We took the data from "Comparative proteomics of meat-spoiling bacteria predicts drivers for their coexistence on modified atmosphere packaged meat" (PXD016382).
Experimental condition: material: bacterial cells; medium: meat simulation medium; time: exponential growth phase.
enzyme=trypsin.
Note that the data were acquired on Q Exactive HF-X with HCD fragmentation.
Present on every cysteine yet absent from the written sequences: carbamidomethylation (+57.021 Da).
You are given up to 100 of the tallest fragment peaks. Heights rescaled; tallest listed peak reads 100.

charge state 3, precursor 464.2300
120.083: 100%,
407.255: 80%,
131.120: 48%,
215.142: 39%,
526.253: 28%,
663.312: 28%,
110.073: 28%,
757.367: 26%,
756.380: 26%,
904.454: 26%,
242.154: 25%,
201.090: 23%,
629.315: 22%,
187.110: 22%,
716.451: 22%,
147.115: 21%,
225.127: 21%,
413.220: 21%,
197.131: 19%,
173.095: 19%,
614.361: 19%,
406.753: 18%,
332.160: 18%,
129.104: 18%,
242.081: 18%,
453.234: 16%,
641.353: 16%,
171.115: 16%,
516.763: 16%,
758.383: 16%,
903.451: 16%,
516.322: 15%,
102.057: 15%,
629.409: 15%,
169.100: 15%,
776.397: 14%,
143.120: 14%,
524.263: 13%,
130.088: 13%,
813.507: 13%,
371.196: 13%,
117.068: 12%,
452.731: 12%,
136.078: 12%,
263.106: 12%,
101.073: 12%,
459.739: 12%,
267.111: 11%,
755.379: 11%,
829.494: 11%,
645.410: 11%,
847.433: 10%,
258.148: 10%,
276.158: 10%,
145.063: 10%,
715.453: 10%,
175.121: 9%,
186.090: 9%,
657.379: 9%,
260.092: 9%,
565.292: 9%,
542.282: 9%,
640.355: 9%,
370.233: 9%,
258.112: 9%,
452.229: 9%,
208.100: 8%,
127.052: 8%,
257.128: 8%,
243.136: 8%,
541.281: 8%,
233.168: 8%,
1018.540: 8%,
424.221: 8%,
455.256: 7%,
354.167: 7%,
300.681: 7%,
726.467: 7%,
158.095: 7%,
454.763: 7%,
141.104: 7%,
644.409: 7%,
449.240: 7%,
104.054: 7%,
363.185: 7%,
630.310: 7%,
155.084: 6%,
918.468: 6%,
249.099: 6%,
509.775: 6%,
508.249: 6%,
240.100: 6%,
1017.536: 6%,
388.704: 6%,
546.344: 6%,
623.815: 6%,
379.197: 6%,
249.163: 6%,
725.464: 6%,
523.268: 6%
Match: GSDVNAALHYMGR, 99%
PTMs: none
Chemical formula: C58H91N19O19S
Explained intensity: 20%
Order taken from the database: G1-S2, M11-G12
Matched peaks:
526.253 → y4
663.312 → y5
110.073 → immonium H
332.160 → y5 2+
242.081 → b3-H2O
516.763 → y9 2+
776.397 → y6
117.068 → a2
136.078 → immonium Y
459.739 → y8 2+
847.433 → y7
145.063 → b2
175.121 → y1
260.092 → b3
127.052 → b2-H2O
424.221 → y7 2+
158.095 → y1-NH3
104.054 → immonium M
363.185 → y3
918.468 → y8
508.249 → y9-NH3 2+
388.704 → y6 2+
623.815 → y11 2+